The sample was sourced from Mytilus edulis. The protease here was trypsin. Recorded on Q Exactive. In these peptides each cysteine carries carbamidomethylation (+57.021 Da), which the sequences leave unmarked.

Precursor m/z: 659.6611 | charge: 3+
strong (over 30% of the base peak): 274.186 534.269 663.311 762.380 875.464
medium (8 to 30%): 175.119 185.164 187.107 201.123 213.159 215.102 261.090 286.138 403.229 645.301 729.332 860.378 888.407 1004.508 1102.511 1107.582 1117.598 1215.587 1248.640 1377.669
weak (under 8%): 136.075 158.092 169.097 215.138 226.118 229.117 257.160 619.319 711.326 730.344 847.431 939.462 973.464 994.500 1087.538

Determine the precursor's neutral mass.
First m/z − 1.00728, then × 3: 1975.961 Da.

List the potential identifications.
1. VDAADKEMLELVEMEVR, confident, 99%

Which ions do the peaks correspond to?
175.12: y1
274.19: y2
403.23: y3
534.27: y4
663.31: y5
762.38: y6
875.46: y7
1004.51: y8
1117.60: y9
1248.64: y10
1377.67: y11
939.46: y16^2+
215.10: b2
286.14: b3
729.33: b7
860.38: b8
973.46: b9
1102.51: b10
1215.59: b11
158.09: y1-NH3
257.16: y2-NH3
645.30: y5-H2O
711.33: b7-H2O
187.11: a2
185.16: int(LV-CO)
201.12: int(VE-CO)
213.16: int(LV)
229.12: int(VE)
261.09: int(EM)